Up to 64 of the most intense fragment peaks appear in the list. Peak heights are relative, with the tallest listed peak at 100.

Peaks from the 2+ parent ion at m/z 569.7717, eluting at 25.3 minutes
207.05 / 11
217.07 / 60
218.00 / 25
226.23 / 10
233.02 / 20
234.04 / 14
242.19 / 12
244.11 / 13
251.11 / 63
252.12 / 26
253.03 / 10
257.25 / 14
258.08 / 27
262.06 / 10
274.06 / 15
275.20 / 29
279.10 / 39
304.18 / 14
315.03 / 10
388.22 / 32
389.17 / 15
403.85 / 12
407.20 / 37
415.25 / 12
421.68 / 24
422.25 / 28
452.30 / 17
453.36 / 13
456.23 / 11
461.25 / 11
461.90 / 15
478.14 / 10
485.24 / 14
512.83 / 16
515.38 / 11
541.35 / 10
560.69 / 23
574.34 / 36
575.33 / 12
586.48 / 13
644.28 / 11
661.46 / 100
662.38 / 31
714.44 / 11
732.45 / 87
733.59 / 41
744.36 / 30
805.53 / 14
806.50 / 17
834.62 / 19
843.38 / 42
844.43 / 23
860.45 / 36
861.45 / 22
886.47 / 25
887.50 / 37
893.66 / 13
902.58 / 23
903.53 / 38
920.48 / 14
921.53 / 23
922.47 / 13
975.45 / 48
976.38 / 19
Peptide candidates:
- YDQASGELQK: very high
Modified residues: none | Formula: C48H75N13O19 | Calculated monoisotopic mass: 1137.5302 Da | Bonds covered: 7 of 9 | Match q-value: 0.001 | Stretches of unproven order: G6-E7, Q9-K10
Ions assigned: a2 (251.11) | y2 (275.20) | b2 (279.10) | y3 (388.22) | b3 (407.20) | b4-17 (461.25) | b4 (478.14) | parent-18^2 (560.69) | y5 (574.34) | y5 iso1 (575.33) | y6 (661.46) | y6 iso1 (662.38) | y7-18 (714.44) | y7 (732.45) | y7 iso1 (733.59) | y8 (860.45) | y8 iso1 (861.45) | y9 (975.45) | y9 iso1 (976.38)

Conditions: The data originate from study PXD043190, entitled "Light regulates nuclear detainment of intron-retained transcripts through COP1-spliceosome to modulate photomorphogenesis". The origin of the sample is Arabidopsis thaliana. The sample: genotype: DCS6 overexpression (YFP tag); treatment: immunoprecipitation bait DCS6 (YFP tag). Protein cleavage by trypsin. Which instrument and fragmentation? Orbitrap Fusion and HCD. Fragment m/z values are accurate only to about 0.5.